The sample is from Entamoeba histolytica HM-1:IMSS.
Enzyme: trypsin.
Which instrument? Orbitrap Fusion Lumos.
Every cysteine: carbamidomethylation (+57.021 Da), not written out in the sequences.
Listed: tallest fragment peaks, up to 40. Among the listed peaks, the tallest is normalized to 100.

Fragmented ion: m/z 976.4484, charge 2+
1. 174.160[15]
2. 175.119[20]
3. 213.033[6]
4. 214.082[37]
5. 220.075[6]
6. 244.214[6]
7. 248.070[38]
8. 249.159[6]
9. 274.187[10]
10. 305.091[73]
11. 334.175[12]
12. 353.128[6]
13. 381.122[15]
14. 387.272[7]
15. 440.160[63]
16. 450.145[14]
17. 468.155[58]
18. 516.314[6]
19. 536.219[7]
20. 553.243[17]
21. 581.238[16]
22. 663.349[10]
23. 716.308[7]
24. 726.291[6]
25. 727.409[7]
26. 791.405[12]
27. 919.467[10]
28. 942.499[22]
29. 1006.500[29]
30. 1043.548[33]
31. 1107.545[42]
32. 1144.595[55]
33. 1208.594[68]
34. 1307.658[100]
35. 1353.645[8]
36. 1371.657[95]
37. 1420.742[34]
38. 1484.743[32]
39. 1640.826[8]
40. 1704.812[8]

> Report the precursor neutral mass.
1950.882 Da, calculated as (m/z − 1.00728) × 2.

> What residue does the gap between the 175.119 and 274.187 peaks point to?
Subtraction gives 99.068, which matches the residue mass of valine (V) (99.068).

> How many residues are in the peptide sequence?
The peptide is 16 residues long.

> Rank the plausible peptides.
SCGYIYTTSQQM(+15.99)ELVR
ID confidence: confident, 99%
Also possible: -

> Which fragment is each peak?
1307.658,y11-CH4SO
1371.657,y11
305.091,b3
1208.594,y10
440.160,a4
468.155,b4
1144.595,y10-CH4SO
1107.545,y9
248.070,b2
1420.742,y12-CH4SO
1043.548,y9-CH4SO
1484.743,y12
1006.500,y8
942.499,y8-CH4SO
175.119,y1
553.243,a5
581.238,b5
381.122,internal-CGY
450.145,b4-H2O
791.405,y6
334.175,internal-GYI
663.349,y5
274.187,y2
919.467,y7
1704.812,y14
1640.826,y14-CH4SO
1353.645,y11-H2O
387.272,y3
727.409,y6-CH4SO
516.314,y4
220.075,a2
726.291,b6-H2O

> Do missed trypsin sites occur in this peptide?
No.

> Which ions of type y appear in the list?
y1, y2, y3, y4, y5, y6, y7, y8, y9, y10, y11, y12 and y14.

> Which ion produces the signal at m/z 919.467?
m/z 919.467 = y7; the last 7 residues (QQMELVR), charge 1+.

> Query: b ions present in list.
b2, b3, b4 and b5.